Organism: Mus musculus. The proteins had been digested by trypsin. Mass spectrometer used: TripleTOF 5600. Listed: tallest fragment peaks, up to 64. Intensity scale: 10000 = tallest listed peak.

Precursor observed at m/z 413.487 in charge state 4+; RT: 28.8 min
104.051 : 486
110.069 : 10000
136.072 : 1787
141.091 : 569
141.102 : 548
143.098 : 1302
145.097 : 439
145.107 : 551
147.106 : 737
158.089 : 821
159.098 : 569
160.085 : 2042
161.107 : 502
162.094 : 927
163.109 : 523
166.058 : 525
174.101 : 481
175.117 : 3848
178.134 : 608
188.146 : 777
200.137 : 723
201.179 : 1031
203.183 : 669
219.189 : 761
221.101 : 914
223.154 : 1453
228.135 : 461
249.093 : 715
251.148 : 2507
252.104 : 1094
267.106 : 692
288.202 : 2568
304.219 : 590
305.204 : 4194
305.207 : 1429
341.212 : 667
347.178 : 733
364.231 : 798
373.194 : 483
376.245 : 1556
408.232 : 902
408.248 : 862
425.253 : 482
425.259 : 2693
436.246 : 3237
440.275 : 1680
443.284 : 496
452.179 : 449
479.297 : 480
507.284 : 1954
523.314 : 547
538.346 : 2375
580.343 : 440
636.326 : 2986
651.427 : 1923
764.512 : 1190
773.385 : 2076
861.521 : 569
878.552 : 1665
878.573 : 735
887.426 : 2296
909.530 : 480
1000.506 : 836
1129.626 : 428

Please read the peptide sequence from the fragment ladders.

In neutral form, the 4+ precursor at m/z 413.487 has a mass of 1649.919 Da.

y series read C-terminus first; origin at water plus a proton (19.018):
y1 175.117: +156.099 = R
y2 288.202: +113.085 = L/I
y3 425.259: +137.057 = H
y4 538.346: +113.087 = L/I
y5 651.427: +113.081 = L/I
y6 764.512: +113.085 = L/I
y7 878.552: +114.040 = N
Last y ion to MH+: 772.37 = a gap of unknown composition

b ions read from the N-terminal end; the starting point is a proton (1.007):
b1 436.246: +435.239 = M with the terminal +304.21
b2 507.284: +71.038 = A
b3 636.326: +129.042 = E
b4 773.385: +137.059 = H
b5 887.426: +114.041 = N
b6 1000.506: +113.080 = L/I

The peptide matched here is (itraq8)-MAEHNLLLHLR; its mass is calculated as 1649.934 Da. These steps cannot tell L from I.

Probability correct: 0.99
Fragment ions: Imm-H = 110.069; y1 = 175.117; b1 = 436.246; b3 = 636.326; y3 = 425.259; y2 = 288.202; LH internal = 251.148; y4 = 538.346; b5 = 887.426; b4 = 773.385; b2 = 507.284; y5 = 651.427; y7 = 878.552; LH-CO internal = 223.154; y6 = 764.512; y3-NH3 = 408.232; a1 = 408.248; b6 = 1000.506; y1-NH3 = 158.089; LLH internal = 364.231; NL-CO internal = 200.137; EH internal = 267.106; y7-NH3 = 861.521; Imm-M = 104.051; a2 = 479.297; NL internal = 228.135